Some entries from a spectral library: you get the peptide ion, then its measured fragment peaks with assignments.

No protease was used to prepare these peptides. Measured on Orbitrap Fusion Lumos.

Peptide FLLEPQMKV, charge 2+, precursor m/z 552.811
Mz 102.055 Int 7.0 = immonium E
Mz 110.071 Int 6.6
Mz 120.081 Int 76.7 = immonium F
Mz 129.102 Int 18.3
Mz 132.102 Int 17.2
Mz 136.076 Int 15.6
Mz 145.097 Int 33.4
Mz 166.086 Int 35.1
Mz 173.092 Int 28.5
Mz 173.128 Int 5.3
Mz 182.081 Int 5.9
Mz 183.148 Int 4.4
Mz 197.128 Int 4.7
Mz 199.180 Int 5.2 = internal-LL-CO
Mz 201.123 Int 7.2
Mz 211.143 Int 5.0
Mz 215.139 Int 6.2 = internal-LE-CO
Mz 226.118 Int 13.1 = internal-PQ
Mz 227.174 Int 4.3 = internal-LL
Mz 231.096 Int 5.3
Mz 233.128 Int 6.8
Mz 233.164 Int 86.0 = a2
Mz 243.133 Int 18.4 = internal-LE
Mz 246.180 Int 4.2 = y2
Mz 260.141 Int 5.6 = internal-MK
Mz 261.122 Int 4.1
Mz 261.159 Int 39.3 = b2
Mz 267.133 Int 7.6
Mz 277.117 Int 14.4
Mz 319.139 Int 10.4
Mz 337.149 Int 5.5
Mz 355.197 Int 4.1
Mz 357.158 Int 6.6 = internal-PQM
Mz 374.243 Int 5.6 = b3
Mz 377.221 Int 6.3 = y3
Mz 452.127 Int 5.4
Mz 461.216 Int 4.9
Mz 485.251 Int 13.6 = internal-PQMK
Mz 489.361 Int 5.1
Mz 531.292 Int 4.1
Mz 584.212 Int 6.2
Mz 599.284 Int 4.6
Mz 602.331 Int 75.5 = y5
Mz 679.283 Int 5.0
Mz 697.294 Int 24.5
Mz 712.382 Int 4.4
Mz 713.358 Int 17.8 = y6-H2O
Mz 731.377 Int 12.4 = y6
Mz 732.421 Int 5.2
Mz 743.405 Int 13.8
Mz 747.403 Int 10.0
Mz 809.479 Int 7.8
Mz 810.381 Int 10.9
Mz 826.440 Int 9.8 = y7-H2O
Mz 827.462 Int 8.1
Mz 844.454 Int 100.0 = y7
Mz 860.485 Int 18.1
Mz 873.478 Int 4.4
Mz 894.470 Int 19.8
Mz 955.493 Int 8.3
Mz 957.536 Int 12.7 = y8
Mz 973.490 Int 22.6
Mz 991.517 Int 33.7
Mz 1199.379 Int 4.2
Estimated confidence: 99%